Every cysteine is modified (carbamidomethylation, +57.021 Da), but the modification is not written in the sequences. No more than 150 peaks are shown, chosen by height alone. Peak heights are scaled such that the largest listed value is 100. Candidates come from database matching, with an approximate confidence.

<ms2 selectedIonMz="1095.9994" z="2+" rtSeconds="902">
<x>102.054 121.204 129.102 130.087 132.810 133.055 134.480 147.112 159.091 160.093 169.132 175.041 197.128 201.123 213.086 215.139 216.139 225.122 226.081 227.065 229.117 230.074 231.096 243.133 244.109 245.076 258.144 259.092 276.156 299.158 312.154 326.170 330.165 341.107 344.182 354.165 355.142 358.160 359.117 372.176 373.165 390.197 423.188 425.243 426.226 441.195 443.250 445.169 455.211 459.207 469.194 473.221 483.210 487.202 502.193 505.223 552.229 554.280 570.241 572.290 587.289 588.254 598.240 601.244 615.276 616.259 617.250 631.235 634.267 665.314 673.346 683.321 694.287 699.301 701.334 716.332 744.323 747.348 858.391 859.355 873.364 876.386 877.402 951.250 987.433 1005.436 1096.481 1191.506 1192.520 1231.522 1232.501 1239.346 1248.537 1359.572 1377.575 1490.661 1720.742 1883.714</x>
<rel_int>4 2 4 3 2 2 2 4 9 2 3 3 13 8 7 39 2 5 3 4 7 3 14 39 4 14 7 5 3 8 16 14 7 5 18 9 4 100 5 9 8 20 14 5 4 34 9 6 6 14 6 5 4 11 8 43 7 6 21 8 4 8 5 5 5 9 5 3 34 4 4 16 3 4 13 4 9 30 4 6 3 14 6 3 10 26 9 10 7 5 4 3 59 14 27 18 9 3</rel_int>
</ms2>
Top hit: IEDLTELEGWEELEDNEK (very strong, 99%)
Elemental formula: C94H143N21O39
Monoisotopic mass: 2189.9852 Da
Error: -0.4 ppm
Intensity explained: 73%
Bonds covered: 16 of 17
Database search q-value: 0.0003
Measured neutral mass: 2189.984 Da
Peak annotations: 147.11 y(1), 276.16 y(2), 390.20 y(3), 505.22 y(4), 634.27 y(5), 747.35 y(6), 876.39 y(7), 1005.44 y(8), 1191.51 y(9), 1248.54 y(10), 1377.58 y(11), 1490.66 y(12), 1720.74 y(14), 243.13 b(2), 358.16 b(3), 572.29 b(5), 701.33 b(6), 129.10 y(1)-H2O, 130.09 y(1)-NH3, 258.14 y(2)-H2O, 616.26 y(5)-H2O, 858.39 y(7)-H2O, 859.36 y(7)-NH3, 987.43 y(8)-H2O, 1359.57 y(11)-H2O, 225.12 b(2)-H2O, 554.28 b(5)-H2O, 683.32 b(6)-H2O, 215.14 a(2), 330.17 a(3), 201.12 int DL-CO, 213.09 int TE-H2O, 227.07 int ED-H2O, 229.12 int DL, 231.10 int TE, 244.11 int GW, 245.08 int ED, 259.09 int EE, 326.17 int LTE-H2O, 341.11 int EDN-H2O, 344.18 int LTE, 354.17 int ELE-H2O, 359.12 int EDN, 372.18 int ELE, 445.17 int WEE, 459.21 int EDLT, 473.22 int TELE, 487.20 int ELED, 502.19 int EGWE, 102.05 imm. E, 159.09 imm. W, 160.09 imm. W 13C

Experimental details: Proteolytic enzyme: trypsin. Data were collected on Orbitrap Fusion Lumos.